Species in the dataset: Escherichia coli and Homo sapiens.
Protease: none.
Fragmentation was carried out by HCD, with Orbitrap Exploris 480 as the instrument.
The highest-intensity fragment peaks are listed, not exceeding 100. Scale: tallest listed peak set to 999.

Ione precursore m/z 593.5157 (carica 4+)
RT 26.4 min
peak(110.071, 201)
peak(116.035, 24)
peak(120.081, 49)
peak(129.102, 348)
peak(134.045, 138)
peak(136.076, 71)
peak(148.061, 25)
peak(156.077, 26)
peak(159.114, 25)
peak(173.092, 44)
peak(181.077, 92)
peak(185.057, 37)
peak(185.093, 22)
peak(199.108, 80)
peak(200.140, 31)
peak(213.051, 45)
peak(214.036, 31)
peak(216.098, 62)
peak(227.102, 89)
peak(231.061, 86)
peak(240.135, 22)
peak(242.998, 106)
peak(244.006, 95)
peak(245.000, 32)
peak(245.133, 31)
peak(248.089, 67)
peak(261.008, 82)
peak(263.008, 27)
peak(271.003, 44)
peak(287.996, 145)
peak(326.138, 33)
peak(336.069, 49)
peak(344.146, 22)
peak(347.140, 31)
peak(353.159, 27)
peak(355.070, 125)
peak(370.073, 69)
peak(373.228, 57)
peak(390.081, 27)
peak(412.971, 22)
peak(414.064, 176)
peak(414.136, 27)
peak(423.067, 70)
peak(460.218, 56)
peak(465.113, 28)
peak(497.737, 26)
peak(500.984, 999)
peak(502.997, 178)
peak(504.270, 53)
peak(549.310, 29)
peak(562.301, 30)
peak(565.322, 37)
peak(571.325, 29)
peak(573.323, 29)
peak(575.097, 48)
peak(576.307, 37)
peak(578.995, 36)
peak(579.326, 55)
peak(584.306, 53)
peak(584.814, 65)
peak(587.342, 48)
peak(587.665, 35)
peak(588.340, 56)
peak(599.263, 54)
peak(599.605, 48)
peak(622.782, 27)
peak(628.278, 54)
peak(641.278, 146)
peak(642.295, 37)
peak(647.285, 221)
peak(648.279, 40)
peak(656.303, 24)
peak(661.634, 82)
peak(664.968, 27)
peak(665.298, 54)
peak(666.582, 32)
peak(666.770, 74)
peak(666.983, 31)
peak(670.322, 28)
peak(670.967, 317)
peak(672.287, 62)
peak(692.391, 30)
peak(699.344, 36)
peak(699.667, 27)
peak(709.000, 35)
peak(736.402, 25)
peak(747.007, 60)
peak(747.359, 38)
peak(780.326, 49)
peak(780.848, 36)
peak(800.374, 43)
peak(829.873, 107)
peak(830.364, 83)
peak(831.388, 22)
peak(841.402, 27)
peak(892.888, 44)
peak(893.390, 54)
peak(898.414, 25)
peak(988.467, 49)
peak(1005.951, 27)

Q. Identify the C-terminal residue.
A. Aspartate (D)

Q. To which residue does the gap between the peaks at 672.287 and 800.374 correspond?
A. The interval measures 128.087 and matches lysine (K), residue mass 128.095.

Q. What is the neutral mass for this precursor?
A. In daltons, 2370.034, from (m/z − 1.00728) × 4.

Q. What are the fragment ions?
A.
mz,ion
110.071,H immonium
116.035,y1-H2O
134.045,y1
136.076,Y immonium
199.108,a2
216.098,internal SGA
227.102,b2
231.061,y2-NH3
248.089,y2
344.146,y3-NH3
353.159,internal HSGA
460.218,b8-H2O++
497.737,b9++
599.263,b16+++
622.782,b11++
628.278,b17+++
647.285,b18+++
670.967,b19+++
672.287,b6
780.326,b14++
800.374,b7
829.873,b15++
898.414,b16++
1005.951,b19++

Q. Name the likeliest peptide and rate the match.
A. PESKDDKHGSYEDAVHSGALND (prob. 0.99)

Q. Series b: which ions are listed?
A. b2, b6, b7, b9, b11, b14, b15, b16, b17, b18 and b19.

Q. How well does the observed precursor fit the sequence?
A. The expected m/z is 593.5163, making the error -1.0 ppm.

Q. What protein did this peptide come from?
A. T-complex protein 1 subunit alpha (TCP1, P17987, Homo sapiens), residues 535 to 556.